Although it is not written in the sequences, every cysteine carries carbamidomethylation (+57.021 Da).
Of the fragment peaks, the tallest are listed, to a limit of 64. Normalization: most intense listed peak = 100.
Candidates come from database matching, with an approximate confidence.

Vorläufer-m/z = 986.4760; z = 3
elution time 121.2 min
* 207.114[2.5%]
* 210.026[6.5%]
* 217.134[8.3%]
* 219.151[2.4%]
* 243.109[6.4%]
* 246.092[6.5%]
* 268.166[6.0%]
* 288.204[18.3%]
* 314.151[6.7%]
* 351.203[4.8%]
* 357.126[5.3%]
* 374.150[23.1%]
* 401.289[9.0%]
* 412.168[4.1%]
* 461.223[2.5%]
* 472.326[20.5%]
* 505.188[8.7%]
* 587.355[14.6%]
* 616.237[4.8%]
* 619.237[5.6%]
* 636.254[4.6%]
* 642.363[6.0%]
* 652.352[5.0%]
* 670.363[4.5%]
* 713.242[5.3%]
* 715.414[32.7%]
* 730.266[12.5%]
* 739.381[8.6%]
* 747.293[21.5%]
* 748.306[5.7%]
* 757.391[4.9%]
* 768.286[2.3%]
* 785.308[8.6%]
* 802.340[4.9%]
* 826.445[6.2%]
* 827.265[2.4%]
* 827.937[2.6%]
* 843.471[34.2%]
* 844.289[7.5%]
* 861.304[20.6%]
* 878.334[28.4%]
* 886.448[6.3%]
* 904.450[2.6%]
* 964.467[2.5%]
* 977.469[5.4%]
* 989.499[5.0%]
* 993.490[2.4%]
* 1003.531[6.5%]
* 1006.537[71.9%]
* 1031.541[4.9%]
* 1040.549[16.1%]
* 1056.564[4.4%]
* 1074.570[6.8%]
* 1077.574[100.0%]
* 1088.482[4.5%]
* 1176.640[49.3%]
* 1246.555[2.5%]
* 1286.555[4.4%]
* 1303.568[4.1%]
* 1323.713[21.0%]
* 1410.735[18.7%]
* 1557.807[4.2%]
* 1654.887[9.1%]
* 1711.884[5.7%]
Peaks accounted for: {"y9": 1077.574, "y8": 1006.537, "y10": 1176.640, "y7": 843.471, "y6": 715.414, "b7": 878.334, "b3": 374.150, "b6": 747.293, "y11": 1323.713, "b7-NH3": 861.304, "y4": 472.326, "y12": 1410.735, "y2": 288.204, "y19^2": 1040.549, "y5": 587.355, "b6-NH3": 730.266, "y3": 401.289, "b4": 505.188, "b2": 246.092, "internal NQ": 243.109, "y7-NH3": 826.445, "internal PLG": 268.166, "y15": 1711.884, "b5": 619.237, "b3-NH3": 357.126, "y8-NH3": 989.499, "y19-H2O^2": 1031.541, "b9": 1088.482, "y13": 1557.807, "b12": 1303.568, "y14^2": 827.937, "b11": 1246.555}
Proposed sequence: MNQMNQMPLGTGPFSFVAYQQDAIIR 0.99
Monoisotopic mass: 2956.4034 Da; Precursor error: +0.9 ppm; Explained intensity: 78%; Bonds covered: 21 of 25; Order taken from the database: M1-N2, P8-L9, G10-T11, I25-R26

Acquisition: enzyme=trypsin. Acquisition was done on Q Exactive.